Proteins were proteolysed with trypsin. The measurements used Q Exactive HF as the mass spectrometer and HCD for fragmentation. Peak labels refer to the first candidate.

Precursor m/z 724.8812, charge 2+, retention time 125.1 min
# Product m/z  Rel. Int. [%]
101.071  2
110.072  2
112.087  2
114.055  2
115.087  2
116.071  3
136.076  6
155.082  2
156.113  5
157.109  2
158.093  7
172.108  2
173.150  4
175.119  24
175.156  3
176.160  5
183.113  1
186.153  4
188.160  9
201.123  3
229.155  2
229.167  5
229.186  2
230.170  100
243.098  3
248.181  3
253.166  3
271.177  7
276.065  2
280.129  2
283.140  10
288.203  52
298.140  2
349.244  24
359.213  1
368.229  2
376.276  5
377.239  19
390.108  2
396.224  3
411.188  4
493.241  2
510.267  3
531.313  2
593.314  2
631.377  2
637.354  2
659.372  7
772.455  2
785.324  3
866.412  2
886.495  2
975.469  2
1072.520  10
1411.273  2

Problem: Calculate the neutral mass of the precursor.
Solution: Multiplying (m/z − 1.00728) by 2 gives a neutral mass of 1447.748 Da.

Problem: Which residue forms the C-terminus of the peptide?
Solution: Arginine, R.

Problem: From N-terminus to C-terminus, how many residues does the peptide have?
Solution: Residues: 10.

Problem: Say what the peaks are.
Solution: 175.12 -> y1 +R, 288.20 -> y2 +L, 975.47 -> y8, 1072.52 -> y9 +P, 377.24 -> b1 +(tmt)-F, 531.31 -> b3 +PG, 659.37 -> b4 +Q, 772.46 -> b5 +L, 886.50 -> b6 +N, 157.11 -> y1-H2O, 158.09 -> y1-NH3, 271.18 -> y2-NH3, 349.24 -> a1, 631.38 -> a4, 155.08 -> internal-PG, 276.07 -> internal-C(cam)D, 283.14 -> internal-PGQ, 390.11 -> internal-NC(cam)D, 396.22 -> internal-PGQL, 510.27 -> internal-PGQLN, 101.07 -> imm. Q, 112.09 -> imm. R-NH3, 230.17 -> intact tag

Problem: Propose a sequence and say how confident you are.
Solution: (tmt)-FPGQLNC(cam)DLR, 99%

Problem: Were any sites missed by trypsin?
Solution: None present.

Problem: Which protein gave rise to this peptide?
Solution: Tubulin beta chain (EMIHUDRAFT_468958, R1F0V7), residues 285 to 294 (not unique: other genes encoding it, 5).

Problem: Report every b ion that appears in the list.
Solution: b1, b3, b4, b5 and b6.